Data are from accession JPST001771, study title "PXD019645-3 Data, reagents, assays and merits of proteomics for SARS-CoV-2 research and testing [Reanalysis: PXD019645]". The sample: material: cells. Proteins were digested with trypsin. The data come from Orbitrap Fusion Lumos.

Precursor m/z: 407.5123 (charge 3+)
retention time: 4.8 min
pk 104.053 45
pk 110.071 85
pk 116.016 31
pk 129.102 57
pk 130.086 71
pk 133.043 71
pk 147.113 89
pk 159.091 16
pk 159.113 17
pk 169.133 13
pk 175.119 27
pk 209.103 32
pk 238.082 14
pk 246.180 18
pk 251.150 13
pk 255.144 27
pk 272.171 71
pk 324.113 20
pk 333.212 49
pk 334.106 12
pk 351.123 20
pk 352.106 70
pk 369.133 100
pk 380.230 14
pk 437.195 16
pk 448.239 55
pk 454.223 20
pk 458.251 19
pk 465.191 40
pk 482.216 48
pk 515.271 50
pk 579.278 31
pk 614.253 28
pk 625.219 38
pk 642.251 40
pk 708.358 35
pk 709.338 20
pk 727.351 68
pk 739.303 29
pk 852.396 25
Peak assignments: imm M at 104.05, imm H at 110.07, y1-H2O at 129.10, y1-NH3 at 130.09, a1 at 133.04, y1 at 147.11, int. AH at 209.10, y2 at 246.18, int. HL at 251.15, y3 at 333.21, int. MDS at 334.11, b3-H2O at 351.12, b3 at 369.13, y4 at 448.24, a4 at 454.22, b4 at 482.22, y5 at 579.28, a5 at 614.25, b5 at 642.25, y6 at 739.30, y7 at 852.40
Proposed peptide: C(cam)AHLC(cam)MDSVK (prob. 99%)
Calculated mass: 1219.5148 Da | Measured neutral mass: 1219.515 Da